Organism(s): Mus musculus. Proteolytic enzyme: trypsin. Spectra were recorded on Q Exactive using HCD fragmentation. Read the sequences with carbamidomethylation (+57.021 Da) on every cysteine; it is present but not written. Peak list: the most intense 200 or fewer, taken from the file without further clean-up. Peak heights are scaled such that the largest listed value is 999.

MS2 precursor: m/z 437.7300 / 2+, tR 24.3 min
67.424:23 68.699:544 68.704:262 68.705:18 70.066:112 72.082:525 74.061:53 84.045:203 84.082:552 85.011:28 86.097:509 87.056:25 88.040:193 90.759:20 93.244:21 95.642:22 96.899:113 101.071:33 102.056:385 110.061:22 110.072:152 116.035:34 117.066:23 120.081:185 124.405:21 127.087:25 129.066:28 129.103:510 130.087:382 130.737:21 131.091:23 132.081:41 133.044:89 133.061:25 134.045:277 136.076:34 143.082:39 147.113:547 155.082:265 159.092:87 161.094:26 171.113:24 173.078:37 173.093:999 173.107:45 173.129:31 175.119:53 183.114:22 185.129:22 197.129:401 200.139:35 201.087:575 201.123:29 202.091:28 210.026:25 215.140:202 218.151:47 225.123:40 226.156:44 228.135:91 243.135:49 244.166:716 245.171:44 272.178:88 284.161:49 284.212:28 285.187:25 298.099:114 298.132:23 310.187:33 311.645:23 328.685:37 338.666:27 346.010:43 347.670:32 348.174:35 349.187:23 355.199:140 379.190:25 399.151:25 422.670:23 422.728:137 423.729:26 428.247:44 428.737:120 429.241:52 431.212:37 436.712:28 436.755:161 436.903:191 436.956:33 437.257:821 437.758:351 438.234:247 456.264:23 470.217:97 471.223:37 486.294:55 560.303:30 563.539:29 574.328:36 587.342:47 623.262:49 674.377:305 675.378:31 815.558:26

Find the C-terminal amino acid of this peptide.
Lysine, i.e. K.

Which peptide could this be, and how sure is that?
AESTLEPK [0.95]

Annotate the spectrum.
  70.066 imm. P
  74.061 imm. T
  84.045 imm. E-H2O
  84.082 imm. K-NH3
  86.097 imm. L/I
  102.056 imm. E
  129.103 y(1)-H2O
  130.087 y(1)-NH3
  131.091 y(1)-NH3 M+1
  147.113 y(1)
  173.093 a(2)
  201.087 b(2)
  202.091 b(2) M+1
  226.156 y(2)-H2O
  244.166 y(2)
  245.171 y(2) M+1
  328.685 y(6)-H2O++
  355.199 y(3)-H2O
  431.212 internal ESTL
  486.294 y(4)
  587.342 y(5)
  674.377 y(6)
  675.378 y(6) M+1

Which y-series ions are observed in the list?
y1, y2, y4, y5 and y6.

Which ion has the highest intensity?
Identity of m/z 173.093: a(2) - the first 2 residues (AE), charge 1+, minus CO.

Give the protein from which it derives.
Protein transport protein Sec16A (Sec16a, E9QAT4), residues 2277 to 2284.